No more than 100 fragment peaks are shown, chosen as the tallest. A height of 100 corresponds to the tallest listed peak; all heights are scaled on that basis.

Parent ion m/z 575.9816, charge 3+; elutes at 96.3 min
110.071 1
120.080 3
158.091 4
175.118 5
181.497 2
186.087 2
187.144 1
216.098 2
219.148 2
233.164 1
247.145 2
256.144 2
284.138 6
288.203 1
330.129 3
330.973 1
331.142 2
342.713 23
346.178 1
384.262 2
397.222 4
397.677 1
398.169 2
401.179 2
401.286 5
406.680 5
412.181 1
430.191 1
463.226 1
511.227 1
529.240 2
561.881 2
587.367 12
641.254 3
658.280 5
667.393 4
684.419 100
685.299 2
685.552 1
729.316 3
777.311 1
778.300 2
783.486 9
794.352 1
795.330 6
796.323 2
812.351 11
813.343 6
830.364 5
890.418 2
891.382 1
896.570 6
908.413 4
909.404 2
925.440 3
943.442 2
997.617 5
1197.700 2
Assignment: NANTQEATLVPWLLR, probability 99%
Elemental formula: C77H124N22O23
Precursor error: +1.2 ppm
Explained intensity: 81%
Backbone bonds with an ion: 12 of 14
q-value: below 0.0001
From protein: Rhoptry neck protein RON8 (RON8, S8F1T4)
Location: 277-291
Taxon: Toxoplasma gondii
Measured neutral mass: 1724.923 Da
Identified fragments:
a2: 158.091
y1: 175.118
b2: 186.087
int. NT: 216.098
int. PW-CO: 256.144
int. PW: 284.138
y2: 288.203
y5(2+): 342.713
y3-NH3: 384.262
int. PWL: 397.222
b4: 401.179
y3: 401.286
int. TQEA: 430.191
b5-H2O: 511.227
b5: 529.240
y4: 587.367
b6-NH3: 641.254
b6: 658.280
y5-NH3: 667.393
y5: 684.419
b7: 729.316
y6: 783.486
b8-H2O: 812.351
b8-NH3: 813.343
b8: 830.364
y7: 896.570
b9-H2O: 925.440
b9: 943.442
y8: 997.617
y10: 1197.700

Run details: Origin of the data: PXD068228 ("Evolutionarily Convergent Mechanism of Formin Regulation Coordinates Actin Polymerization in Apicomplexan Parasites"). Organism of origin: Toxoplasma gondii ME49. Recorded for this sample: strain: ME49; extract: in-gel tryptic digest. Peptides were generated by digestion with trypsin. The mass spectrometer was Orbitrap Eclipse.